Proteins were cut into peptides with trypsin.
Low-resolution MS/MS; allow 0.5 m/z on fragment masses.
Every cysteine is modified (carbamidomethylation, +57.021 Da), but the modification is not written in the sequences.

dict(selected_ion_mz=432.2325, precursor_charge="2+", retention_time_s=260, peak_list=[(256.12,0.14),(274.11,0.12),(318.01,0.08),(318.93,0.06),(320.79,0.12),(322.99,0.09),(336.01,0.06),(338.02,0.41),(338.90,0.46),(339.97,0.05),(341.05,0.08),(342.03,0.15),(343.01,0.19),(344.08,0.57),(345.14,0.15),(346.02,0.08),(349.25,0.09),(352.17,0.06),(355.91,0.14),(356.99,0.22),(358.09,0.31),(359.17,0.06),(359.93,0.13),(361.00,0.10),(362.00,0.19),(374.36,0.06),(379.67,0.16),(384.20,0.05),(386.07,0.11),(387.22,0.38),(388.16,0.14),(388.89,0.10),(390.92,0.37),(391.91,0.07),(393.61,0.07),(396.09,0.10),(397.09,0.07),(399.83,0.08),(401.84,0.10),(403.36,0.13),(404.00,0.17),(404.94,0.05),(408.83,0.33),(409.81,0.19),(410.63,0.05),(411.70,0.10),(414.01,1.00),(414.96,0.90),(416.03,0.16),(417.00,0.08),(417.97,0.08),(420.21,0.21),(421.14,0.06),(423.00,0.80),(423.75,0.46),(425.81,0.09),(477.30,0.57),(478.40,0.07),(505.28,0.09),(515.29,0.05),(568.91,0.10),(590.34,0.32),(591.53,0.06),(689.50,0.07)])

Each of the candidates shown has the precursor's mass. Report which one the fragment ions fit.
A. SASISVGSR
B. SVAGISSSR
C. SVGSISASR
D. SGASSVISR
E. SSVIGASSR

E; SSVIGASSR. Looking at matched b and y ions, we get 6 for A, 5 for B, 4 for C, 3 for D and 10 for E.

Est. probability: 0.99
Fragment annotation: 256.12 b_3-H2O; 274.11 b_3; 349.25 y_3; 387.22 b_4; 388.16 b_4 isotope; 388.89 y_8++; 420.21 y_4; 421.14 y_4 isotope; 423.00 p-H2O++; 477.30 y_5; 478.40 y_5 isotope; 515.29 b_6; 590.34 y_6; 591.53 y_6 isotope